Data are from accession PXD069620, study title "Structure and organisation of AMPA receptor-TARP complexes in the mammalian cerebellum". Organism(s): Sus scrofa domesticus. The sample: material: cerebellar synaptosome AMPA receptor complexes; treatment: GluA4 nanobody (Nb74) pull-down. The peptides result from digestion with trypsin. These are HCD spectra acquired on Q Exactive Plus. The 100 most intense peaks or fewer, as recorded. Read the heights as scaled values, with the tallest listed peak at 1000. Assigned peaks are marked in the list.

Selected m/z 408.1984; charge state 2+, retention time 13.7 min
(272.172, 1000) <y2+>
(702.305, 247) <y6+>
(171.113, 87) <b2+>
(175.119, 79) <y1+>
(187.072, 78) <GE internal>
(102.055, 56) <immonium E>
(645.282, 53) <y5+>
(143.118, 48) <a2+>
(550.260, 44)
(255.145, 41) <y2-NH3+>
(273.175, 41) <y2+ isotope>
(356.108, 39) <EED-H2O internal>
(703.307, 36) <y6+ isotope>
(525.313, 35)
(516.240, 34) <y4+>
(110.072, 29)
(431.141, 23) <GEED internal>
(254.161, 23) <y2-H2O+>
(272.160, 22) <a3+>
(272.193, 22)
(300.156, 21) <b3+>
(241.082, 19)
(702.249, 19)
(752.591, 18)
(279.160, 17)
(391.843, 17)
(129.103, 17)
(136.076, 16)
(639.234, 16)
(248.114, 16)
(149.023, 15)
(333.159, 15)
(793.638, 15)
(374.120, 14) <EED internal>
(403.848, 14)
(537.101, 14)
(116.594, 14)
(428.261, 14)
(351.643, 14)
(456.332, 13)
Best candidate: LGEEDPR
Reliability: 99%
Modified residues: none; Formula: C33H54N10O14; Calculated monoisotopic mass: 814.3821 Da; Error: +0.2 ppm; Intensity explained: 82%; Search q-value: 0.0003; Precursor neutral mass: 814.382 Da